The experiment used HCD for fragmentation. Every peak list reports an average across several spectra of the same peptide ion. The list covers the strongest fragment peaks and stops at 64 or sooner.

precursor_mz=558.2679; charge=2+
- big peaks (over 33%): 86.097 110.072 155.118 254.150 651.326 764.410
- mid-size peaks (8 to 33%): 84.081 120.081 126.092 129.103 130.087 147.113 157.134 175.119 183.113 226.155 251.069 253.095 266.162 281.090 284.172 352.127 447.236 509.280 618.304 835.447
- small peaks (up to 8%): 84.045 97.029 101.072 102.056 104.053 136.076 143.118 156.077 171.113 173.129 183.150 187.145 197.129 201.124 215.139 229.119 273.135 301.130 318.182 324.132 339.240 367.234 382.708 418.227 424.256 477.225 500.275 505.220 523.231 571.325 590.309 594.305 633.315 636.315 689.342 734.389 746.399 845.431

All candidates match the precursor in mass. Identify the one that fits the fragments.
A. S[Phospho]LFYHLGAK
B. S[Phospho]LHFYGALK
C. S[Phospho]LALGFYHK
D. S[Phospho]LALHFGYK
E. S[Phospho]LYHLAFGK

The answer is S[Phospho]LALGFYHK, option C. The b and y ions that match come to 4 for A, 4 for B, 11 for C, 8 for D and 4 for E.

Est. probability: 99%
Interpreted peaks:
147.11	y1
284.17	y2
447.24	y3
594.31	y4
651.33	y5
764.41	y6
382.71	y6++
835.45	y7
418.23	y7++
281.09	b2
352.13	b3
129.10	y1-H2O
130.09	y1-NH3
266.16	y2-H2O
183.11	b2-H3PO4
254.15	b3-H3PO4
367.23	b4-H3PO4
424.26	b5-H3PO4
571.33	b6-H3PO4
734.39	b7-H3PO4
253.10	a2
324.13	a3
509.28	parent-H3PO4++
143.12	int LG-CO
171.11	int LG
273.14	int YH-CO
301.13	int YH
318.18	int LGF
505.22	int GFYH
84.08	Imm-K-NH3
86.10	Imm-L/I
110.07	Imm-H
120.08	Imm-F
136.08	Imm-Y